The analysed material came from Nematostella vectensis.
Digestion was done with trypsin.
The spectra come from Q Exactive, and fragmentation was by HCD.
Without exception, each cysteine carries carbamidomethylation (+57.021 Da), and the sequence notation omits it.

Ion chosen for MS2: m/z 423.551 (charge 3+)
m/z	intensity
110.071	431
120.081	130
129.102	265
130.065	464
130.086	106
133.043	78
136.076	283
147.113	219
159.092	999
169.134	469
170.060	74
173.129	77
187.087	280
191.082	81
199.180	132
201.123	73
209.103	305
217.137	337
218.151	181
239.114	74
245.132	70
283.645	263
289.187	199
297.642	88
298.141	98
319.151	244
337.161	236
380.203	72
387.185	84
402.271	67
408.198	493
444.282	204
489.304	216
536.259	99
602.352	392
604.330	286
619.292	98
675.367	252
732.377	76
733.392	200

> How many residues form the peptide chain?
12 amino acid residues.

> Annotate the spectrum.
y1 +K at 147.113; y2 +A at 218.151; y3 +A at 289.187; y4 +L at 402.271; y5 +S at 489.304; y6 +D at 604.330; y7 +A at 675.367; b2 +HA at 209.103; b3 +Q at 337.161; b4 +A at 408.198; b5^2 +W at 297.642; y1-18 at 129.102; y1-17 at 130.086; y2-17 at 201.123; b3-18 at 319.151; a4 at 380.203; int(ADSL) at 387.185; immonium H at 110.071; immonium W at 159.092

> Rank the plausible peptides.
HAQAWADSLAAK (firm, 99%)

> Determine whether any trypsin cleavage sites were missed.
Zero.

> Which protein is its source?
SCP domain-containing protein (NEMVEDRAFT_v1g207412, A7S660), residues 60 to 71.

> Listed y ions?
y1, y2, y3, y4, y5, y6 and y7.